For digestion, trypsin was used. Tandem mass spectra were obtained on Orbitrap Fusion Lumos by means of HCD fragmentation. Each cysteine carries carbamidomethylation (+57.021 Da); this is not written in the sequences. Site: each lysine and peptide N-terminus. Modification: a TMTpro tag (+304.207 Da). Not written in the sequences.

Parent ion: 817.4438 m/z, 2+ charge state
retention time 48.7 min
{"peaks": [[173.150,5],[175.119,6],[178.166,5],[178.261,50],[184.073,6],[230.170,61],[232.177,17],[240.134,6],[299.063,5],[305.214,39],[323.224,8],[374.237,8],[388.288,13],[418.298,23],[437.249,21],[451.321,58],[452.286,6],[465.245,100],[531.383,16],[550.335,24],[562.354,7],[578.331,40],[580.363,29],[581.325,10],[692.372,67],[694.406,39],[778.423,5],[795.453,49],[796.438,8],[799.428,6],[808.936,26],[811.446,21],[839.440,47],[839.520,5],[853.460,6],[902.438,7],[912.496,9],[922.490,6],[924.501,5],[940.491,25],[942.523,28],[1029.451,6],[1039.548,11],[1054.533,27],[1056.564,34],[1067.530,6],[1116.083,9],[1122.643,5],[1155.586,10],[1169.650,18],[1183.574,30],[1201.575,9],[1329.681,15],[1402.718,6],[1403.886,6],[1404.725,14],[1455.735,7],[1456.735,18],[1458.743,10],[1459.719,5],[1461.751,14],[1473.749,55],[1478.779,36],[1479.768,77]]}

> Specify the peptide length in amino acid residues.
The peptide has 8 residues.

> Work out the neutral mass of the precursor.
Neutral mass = 2 × (m/z − 1.00728) = 1632.873 Da.

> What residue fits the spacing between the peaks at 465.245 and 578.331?
The separation is 113.086, consistent with leucine or isoleucine (L/I) at residue mass 113.084.

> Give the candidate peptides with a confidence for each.
CINFTNEK, 99%

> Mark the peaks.
451.321 y1
580.363 y2
694.406 y3
795.453 y4
942.523 y5
1056.564 y6
1169.650 y7
465.245 b1
578.331 b2
692.372 b3
839.440 b4
940.491 b5
1054.533 b6
1183.574 b7
562.354 y2-H2O
778.423 y4-NH3
1039.548 y6-NH3
437.249 a1
550.335 a2
811.446 a4
912.496 a5
1155.586 a7
808.936 parent-NH3(2+)
305.214 intact tag